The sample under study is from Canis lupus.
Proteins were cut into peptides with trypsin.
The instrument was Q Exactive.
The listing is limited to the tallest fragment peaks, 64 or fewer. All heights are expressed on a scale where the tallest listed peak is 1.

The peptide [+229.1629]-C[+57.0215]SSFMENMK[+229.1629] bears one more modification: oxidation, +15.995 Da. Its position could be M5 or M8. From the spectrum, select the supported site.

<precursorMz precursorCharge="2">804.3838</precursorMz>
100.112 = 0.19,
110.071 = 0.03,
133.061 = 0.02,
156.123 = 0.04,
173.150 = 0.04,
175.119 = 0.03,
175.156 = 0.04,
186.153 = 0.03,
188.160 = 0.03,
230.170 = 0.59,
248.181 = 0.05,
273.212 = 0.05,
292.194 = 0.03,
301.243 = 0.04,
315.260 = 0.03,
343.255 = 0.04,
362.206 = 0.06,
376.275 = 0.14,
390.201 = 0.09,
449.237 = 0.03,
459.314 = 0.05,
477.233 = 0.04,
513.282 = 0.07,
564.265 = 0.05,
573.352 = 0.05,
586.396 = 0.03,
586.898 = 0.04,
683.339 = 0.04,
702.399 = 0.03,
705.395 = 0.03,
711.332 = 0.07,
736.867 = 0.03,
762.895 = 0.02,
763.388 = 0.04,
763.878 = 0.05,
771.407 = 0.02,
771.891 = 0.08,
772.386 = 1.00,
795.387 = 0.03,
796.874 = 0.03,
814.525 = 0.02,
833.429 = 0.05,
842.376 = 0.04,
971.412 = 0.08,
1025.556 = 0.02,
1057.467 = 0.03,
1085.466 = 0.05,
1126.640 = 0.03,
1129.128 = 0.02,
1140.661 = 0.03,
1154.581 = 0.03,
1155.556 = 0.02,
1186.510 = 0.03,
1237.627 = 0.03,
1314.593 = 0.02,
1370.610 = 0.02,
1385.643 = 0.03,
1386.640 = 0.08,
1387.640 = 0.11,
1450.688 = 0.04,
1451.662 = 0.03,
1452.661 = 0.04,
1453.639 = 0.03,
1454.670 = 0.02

The site is M8, that is, [+229.1629]-C[+57.0215]SSFMENM[+15.9949]K[+229.1629]. Take b5 at 842.376, b6 at 971.412 and b7 at 1085.466: this evidence fits M8 and not M5.

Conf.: 99%
Annotated peaks: 772.386 (parent-CH4SO^2), 230.170 (whole tag), 376.275 (y1), 390.201 (b1), 971.412 (b6), 711.332 (b4), 362.206 (a1), 573.352 (y3-CH4SO), 459.314 (y2-CH4SO), 564.265 (b3), 1085.466 (b7), 842.376 (b5), 683.339 (a4), 477.233 (b2), 795.387 (parent-H2O^2), 702.399 (y4-CH4SO), 1057.467 (a7), 449.237 (a2)